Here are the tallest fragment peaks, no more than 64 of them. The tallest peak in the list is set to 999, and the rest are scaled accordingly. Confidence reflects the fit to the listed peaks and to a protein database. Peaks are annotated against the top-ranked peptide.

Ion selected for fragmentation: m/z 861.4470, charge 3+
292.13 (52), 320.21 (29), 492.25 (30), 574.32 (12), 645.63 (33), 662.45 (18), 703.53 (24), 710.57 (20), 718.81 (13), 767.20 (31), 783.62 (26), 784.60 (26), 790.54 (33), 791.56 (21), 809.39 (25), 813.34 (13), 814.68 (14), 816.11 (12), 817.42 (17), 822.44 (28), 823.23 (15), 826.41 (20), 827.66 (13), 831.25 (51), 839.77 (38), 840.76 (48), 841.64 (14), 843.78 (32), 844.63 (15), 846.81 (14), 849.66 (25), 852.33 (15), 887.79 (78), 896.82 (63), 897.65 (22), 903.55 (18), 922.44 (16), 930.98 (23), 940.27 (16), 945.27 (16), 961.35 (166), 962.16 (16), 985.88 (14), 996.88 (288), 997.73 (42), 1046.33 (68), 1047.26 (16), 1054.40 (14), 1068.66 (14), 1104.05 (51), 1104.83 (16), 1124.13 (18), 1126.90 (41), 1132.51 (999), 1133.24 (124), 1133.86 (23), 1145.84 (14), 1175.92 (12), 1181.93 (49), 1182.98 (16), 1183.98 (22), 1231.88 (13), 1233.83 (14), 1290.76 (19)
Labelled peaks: 710.57 is y12^2, 767.20 is y13^2 +I, 831.25 is y14^2 +Q, 887.79 is y15^2 +L, 961.35 is y16^2 +F, 996.88 is y17^2 +A, 1046.33 is y18^2 +V, 1132.51 is y20^2 +GD, 1181.93 is y21^2 +V, 320.21 is b2 +[+57.0215]-YV, 492.25 is b4 +GD, 809.39 is b7 +VAF, 292.13 is a2
Candidate: [+57.0215]-YVGDVAFLQIEPVEGELNYNKK
Confidence in the match: fair

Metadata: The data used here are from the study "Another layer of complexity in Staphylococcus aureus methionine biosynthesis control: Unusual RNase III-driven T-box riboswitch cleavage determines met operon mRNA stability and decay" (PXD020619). organism=Staphylococcus aureus subsp. aureus str. Newman. The sample: strain: Newman; material: cells; medium: chemically defined medium without methionine; treatment: methionine addition after methionine deprivation; dose: 10 mM methionine; time: 60 min after methionine addition; method: Orbitrap Elite, label-free. Digestion enzyme: trypsin. Fragment ions were generated by CID. Fragment tolerance: 0.5 m/z.